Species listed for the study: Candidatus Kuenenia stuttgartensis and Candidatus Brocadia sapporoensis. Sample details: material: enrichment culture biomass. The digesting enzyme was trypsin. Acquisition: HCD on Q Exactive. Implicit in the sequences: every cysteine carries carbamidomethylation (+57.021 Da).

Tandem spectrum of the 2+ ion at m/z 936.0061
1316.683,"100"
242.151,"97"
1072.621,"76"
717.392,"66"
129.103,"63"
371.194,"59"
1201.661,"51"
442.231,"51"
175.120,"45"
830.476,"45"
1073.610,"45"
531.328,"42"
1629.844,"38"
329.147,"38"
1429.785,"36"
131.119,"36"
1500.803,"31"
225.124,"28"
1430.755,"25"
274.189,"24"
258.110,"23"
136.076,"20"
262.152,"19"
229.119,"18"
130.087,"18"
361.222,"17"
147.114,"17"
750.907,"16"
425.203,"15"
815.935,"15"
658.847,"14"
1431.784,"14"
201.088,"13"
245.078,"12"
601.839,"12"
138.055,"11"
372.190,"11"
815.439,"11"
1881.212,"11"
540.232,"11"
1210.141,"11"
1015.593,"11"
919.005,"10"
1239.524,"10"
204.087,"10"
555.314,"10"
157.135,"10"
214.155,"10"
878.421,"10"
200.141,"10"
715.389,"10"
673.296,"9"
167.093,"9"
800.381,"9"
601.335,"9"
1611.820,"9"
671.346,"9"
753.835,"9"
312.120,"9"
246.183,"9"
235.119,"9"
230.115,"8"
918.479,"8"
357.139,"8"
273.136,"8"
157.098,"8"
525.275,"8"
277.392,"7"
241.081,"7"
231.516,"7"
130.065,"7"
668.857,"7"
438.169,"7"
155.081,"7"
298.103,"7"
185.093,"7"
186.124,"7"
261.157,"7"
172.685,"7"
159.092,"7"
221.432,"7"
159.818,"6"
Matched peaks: 175.12 (y1), 262.15 (y2), 361.22 (y3), 531.33 (y5), 717.39 (y7), 830.48 (y8), 1015.59 (y10), 1072.62 (y11), 1201.66 (y12), 601.34 (y12(2+)), 1316.68 (y13), 658.85 (y13(2+)), 715.39 (y14(2+)), 1500.80 (y15), 750.91 (y15(2+)), 1629.84 (y16), 242.15 (b2), 371.19 (b3), 442.23 (b4), 555.31 (b5), 225.12 (b2-NH3), 425.20 (b4-NH3), 214.16 (a2), 186.12 (int GK), 201.09 (int EA), 229.12 (int ID), 230.12 (int QE-CO), 245.08 (int DE), 258.11 (int QE), 329.15 (int QEA), 372.19 (int EGGK), 601.84 (y12(2+) 13C)
Candidates: {"IQEAIDEGGKLGEGIVSR": "very high, 99%"}
Calculated mass: 1869.9796 Da
Mass error: +9.6 ppm
Matched intensity: 61%
Backbone bonds with an ion: 13 of 17
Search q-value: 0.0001
Protein: ATP synthase subunit b (atpF, A0A2C9CAF7)
Protein positions: 83-100
Precursor neutral mass: 1869.998 Da
Order taken from the database: I1-Q2, G9-K10, G12-E13, G14-I15